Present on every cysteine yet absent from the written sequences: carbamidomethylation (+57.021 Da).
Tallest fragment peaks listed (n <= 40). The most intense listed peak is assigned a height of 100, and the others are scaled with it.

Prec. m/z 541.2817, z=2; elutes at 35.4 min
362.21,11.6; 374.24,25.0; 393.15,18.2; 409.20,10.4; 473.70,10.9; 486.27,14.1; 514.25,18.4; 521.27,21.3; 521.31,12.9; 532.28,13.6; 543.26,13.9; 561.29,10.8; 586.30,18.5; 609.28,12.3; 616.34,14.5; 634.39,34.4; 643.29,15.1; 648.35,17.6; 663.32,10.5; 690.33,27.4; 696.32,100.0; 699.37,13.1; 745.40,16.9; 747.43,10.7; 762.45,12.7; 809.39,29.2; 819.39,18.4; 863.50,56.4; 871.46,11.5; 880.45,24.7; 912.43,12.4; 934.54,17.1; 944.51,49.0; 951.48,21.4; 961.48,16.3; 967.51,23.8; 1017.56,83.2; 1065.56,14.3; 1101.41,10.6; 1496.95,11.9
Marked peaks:
mz,ion
374.24,y3
521.31,y4
543.26,b5-H2O
634.39,y5
690.33,b6-H2O
762.45,y6
863.50,y7
934.54,y8
Possible peptides: {"M[Oxidation]ATQLFLNK": "99%"}
Modified residues: oxidation on M1; Elemental formula: C48H80N12O14S; Calculated mass: 1080.5638 Da; Precursor mass error: -13.8 ppm; Matched intensity: 23%; Bond coverage: 6 of 8; Neutral mass: 1080.549 Da; Stretches of unproven order: L7-K9

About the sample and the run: Protease for the digest: trypsin. Acquired on timsTOF Pro.